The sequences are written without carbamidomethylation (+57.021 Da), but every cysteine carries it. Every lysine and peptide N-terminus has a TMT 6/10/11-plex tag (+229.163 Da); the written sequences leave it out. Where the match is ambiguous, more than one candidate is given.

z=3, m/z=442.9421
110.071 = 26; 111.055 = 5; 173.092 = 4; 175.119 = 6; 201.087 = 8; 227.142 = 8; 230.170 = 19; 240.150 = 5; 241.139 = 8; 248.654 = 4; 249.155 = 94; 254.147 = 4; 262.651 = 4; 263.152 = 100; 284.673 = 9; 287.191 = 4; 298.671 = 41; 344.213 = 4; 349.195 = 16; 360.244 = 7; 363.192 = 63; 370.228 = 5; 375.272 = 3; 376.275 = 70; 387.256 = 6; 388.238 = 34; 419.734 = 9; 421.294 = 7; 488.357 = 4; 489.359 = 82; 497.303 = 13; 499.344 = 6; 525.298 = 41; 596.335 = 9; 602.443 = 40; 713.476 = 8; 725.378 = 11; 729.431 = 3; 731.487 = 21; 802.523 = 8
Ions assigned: 376.275 [y1 +K], 489.359 [y2 +L], 602.443 [y3 +L], 731.487 [y4 +E], 802.523 [y5 +A], 287.191 [b1 +G], 388.238 [b2 +T], 525.298 [b3 +H], 263.152 [b3 2+], 596.335 [b4 +A], 298.671 [b4 2+], 725.378 [b5 +E], 363.192 [b5 2+], 419.734 [b6 2+ +L], 713.476 [y4-H2O], 370.228 [b2-H2O], 254.147 [b3-H2O 2+], 360.244 [a2], 497.303 [a3], 173.092 [internal-AE-CO], 201.087 [internal-AE], 110.071 [imm. H], 230.170 [intact tag]
Sequence: GTHAELLK
P(correct): 0.99
Mods: only the fixed ones | Formula: C54[13C]8H105N13[15N]2O16 | Calculated monoisotopic mass: 1325.8073 Da | Precursor mass error: -2.1 ppm | Share of listed intensity explained: 76% | Cleavages seen: 7 of 7 | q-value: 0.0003 | Species: Chaetomium thermophilum | Order taken from the database: none

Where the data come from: In terms of species, the sample is from Thermochaetoides thermophila. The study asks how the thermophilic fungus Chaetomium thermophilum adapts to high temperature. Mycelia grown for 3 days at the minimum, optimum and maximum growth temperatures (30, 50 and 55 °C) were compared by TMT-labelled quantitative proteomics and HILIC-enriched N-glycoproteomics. Sample details: strain: CGMCC 3.17990; material: mycelium; medium: CCM medium; time: 3 days growth; temperature: 30, 50 and 55 °C mixed in one TMT set; fraction: 4. Digestion enzyme: trypsin. Fragment spectra were generated by HCD and measured on Q Exactive Plus.